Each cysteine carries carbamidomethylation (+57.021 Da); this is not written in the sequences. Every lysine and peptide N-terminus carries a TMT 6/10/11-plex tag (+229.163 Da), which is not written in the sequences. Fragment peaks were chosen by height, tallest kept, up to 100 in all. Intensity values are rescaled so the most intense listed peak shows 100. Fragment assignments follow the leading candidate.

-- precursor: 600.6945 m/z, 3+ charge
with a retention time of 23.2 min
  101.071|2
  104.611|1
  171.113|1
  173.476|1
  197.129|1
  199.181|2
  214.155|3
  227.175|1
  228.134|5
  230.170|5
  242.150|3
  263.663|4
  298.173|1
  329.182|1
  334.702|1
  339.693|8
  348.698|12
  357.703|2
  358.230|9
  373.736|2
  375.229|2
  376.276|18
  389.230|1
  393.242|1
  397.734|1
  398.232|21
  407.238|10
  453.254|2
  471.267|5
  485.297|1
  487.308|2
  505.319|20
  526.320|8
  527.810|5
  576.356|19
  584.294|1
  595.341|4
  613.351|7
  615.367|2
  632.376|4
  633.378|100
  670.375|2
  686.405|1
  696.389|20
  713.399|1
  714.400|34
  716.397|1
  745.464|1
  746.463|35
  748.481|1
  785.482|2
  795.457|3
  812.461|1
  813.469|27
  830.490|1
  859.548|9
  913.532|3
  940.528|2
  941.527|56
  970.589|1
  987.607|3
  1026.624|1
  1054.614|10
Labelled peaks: 376.276 y1+ | 505.319 y2+ | 576.356 y3+ | 633.378 y4+ | 746.463 y5+ | 373.736 y5++ | 859.548 y6+ | 987.607 y7+ | 358.230 b1+ | 526.320 b3+ | 613.351 b4+ | 714.400 b5+ | 813.469 b6+ | 941.527 b7+ | 1054.614 b8+ | 487.308 y2-H2O+ | 615.367 y4-H2O+ | 485.297 y7-H2O++ | 595.341 b4-H2O+ | 696.389 b5-H2O+ | 795.457 b6-H2O+ | 686.405 a5+ | 913.532 a7+ | 171.113 internal LG | 199.181 internal IL-CO | 214.155 internal QI-CO | 227.175 internal IL | 228.134 internal VQ | 242.150 internal QI | 329.182 internal TVQ | 101.071 immonium Q | 230.170 tag ion
Sequence: QPASTVQILGAEK, probability 0.99
Formula: C74[13C]8H140N18[15N]2O24 | Precursor error: +3.2 ppm | Explained intensity: 80% | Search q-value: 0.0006 | From protein: Nop domain-containing protein (CHLRE_10g441400v5, A0A2K3DAI9) | Stretches of unproven order: P2-A3

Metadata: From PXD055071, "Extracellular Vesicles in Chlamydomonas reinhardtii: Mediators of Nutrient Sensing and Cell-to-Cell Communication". Sampled organism(s): Chlamydomonas reinhardtii. Recorded for this sample: material: extracellular vesicles from culture medium. Cleaved with trypsin. MS/MS on Orbitrap Fusion, fragmentation by HCD.